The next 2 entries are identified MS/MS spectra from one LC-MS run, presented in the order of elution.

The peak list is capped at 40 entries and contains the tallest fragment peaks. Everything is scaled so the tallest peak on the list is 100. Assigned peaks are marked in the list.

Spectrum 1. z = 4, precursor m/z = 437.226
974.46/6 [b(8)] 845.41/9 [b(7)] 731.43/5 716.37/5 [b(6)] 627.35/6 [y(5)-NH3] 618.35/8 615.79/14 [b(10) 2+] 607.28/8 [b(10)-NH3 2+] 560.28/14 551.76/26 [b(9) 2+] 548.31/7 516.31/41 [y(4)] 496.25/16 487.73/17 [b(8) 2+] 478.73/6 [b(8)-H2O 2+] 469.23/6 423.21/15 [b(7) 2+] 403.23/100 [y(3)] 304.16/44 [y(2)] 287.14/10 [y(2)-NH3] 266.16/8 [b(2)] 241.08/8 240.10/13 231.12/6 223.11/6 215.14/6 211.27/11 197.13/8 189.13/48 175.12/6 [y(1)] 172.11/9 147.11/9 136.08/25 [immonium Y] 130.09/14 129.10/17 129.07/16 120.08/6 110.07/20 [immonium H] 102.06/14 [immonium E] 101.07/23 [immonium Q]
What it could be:
- KHSLSYEEQQLVER [0.99]

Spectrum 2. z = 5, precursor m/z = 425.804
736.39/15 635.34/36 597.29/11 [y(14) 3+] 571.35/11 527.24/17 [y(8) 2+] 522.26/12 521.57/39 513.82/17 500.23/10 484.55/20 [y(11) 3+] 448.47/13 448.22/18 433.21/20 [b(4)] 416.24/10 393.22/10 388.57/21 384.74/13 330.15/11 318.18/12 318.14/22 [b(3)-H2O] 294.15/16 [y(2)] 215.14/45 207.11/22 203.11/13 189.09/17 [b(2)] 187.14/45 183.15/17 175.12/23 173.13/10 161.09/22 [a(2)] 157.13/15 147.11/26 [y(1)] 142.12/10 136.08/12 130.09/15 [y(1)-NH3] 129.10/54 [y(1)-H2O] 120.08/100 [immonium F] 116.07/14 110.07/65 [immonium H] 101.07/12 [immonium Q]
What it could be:
- TSFPLQNFHDHQIEHM(ox)K [0.90]

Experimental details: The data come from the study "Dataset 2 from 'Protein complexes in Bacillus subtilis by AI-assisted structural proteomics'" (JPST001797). The biological source of the sample is Bacillus subtilis subsp. subtilis str. 168. Whole-cell crosslinking mass spectrometry maps protein-protein interactions in Bacillus subtilis. Cells were crosslinked in suspension with the cleavable crosslinker DSSO, lysed, and this dataset covers the cell debris (insoluble) proteome, digested, enriched and fractionated by strong cation exchange and peptide size exclusion chromatography. Interactions were used to validate AlphaFold-Multimer structural models. Sample details: strain: 168; material: cell debris (insoluble fraction); treatment: in-cell crosslinking with DSSO; fraction: SCX 15-16. Peptides were generated by digestion with trypsin. The mass spectrometer was Q Exactive HF.